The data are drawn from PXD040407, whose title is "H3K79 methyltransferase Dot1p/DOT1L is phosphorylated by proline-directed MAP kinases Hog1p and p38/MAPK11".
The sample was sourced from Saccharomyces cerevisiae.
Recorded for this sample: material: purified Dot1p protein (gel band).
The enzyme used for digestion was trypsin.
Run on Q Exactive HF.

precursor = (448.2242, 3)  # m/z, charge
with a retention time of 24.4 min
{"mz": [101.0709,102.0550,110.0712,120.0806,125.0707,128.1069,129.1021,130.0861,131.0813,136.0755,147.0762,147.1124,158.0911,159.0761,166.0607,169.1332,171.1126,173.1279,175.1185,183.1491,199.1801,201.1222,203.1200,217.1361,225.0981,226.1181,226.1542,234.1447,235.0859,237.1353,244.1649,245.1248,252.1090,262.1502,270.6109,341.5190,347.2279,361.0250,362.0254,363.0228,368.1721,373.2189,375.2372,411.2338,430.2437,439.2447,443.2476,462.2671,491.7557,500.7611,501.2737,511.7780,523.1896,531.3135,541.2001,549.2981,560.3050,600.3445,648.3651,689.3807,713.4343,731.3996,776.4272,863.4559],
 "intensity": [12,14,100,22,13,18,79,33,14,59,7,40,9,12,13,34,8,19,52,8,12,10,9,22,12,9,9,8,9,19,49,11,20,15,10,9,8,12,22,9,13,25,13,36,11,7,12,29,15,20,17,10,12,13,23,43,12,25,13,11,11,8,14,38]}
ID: NHSDSISASSLPK
Probability: 0.99
Formula: C55H91N17O22; Monoisotopic mass: 1341.6525 Da; Explained intensity: 30%; Bond coverage: 6 of 12; Organism: Saccharomyces cerevisiae; Observed mass: 1341.651 Da
Interpreted peaks: 110.07 (imm(H)), 129.10 (y1-H2O), 130.09 (y1-NH3), 147.11 (y1), 226.15 (y2-H2O), 244.16 (y2), 252.11 (b2), 523.19 (b5-H2O), 531.31 (y5), 541.20 (b5), 689.38 (y7)